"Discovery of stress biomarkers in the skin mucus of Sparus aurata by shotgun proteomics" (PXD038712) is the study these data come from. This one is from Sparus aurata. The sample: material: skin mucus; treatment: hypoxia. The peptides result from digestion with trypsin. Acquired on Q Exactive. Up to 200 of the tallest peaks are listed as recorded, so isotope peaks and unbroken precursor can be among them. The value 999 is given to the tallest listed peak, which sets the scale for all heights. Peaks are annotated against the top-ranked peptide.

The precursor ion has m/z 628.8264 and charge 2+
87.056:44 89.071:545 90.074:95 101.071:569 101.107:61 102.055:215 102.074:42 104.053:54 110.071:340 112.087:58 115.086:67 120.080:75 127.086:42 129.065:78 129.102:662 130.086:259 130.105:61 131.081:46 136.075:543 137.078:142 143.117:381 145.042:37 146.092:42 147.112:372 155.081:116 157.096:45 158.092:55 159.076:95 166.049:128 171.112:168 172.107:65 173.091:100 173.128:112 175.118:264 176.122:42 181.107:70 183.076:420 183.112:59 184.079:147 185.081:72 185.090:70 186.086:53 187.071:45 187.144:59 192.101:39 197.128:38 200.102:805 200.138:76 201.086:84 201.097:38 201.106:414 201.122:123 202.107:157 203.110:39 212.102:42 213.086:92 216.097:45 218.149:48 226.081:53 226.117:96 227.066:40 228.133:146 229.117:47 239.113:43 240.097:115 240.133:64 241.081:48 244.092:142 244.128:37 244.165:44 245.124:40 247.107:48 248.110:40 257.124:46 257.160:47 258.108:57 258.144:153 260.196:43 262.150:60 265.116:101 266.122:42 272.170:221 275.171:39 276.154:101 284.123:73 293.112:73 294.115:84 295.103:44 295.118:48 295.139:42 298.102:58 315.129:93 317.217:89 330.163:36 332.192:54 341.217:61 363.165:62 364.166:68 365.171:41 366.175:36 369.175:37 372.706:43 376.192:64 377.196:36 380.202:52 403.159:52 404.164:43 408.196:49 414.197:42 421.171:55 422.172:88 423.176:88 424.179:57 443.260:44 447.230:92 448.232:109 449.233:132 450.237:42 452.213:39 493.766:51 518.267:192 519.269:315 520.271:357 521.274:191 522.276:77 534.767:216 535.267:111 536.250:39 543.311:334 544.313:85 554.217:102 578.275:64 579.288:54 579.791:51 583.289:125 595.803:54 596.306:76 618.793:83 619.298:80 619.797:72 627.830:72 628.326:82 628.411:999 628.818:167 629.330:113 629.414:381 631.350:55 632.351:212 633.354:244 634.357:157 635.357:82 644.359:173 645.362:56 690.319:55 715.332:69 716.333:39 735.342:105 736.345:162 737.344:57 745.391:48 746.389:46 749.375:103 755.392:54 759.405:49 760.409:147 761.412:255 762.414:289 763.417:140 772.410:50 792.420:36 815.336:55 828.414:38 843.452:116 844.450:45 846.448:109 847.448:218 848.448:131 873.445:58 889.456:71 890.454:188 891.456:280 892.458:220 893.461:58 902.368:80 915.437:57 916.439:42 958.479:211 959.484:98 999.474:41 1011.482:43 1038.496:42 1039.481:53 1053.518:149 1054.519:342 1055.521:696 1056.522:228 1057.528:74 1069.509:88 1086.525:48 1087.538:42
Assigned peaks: 129.102 = y(1)-H2O, 101.071 = Imm-Q, 143.117 = a(2), 147.112 = y(1), 543.311 = y(5), 130.086 = y(1)-NH3, 534.767 = y(10)-H2O++, 102.055 = Imm-E, 958.479 = y(9), 644.359 = y(6), 171.112 = b(2), 843.452 = y(8), 535.267 = y(10)-H2O++ 13C, 959.484 = y(9) 13C, 317.217 = y(3), 1069.509 = y(10)-NH3, 544.313 = y(5) 13C, 101.107 = Imm-K, 130.105 = y(1)-H2O 13C, 645.362 = y(6) 13C, 755.392 = y(7)-NH3, 772.410 = y(7), 844.450 = y(8) 13C, 260.196 = y(2), 414.197 = b(4), 102.074 = Imm-Q 13C
ID: AVQDAQTPEGLK 0.99
Molecular formula: C53H89N15O20
Monoisotopic mass: 1255.6408 Da
Organism: Sparus aurata
Stretches of unproven order: A1-V2, P8-E9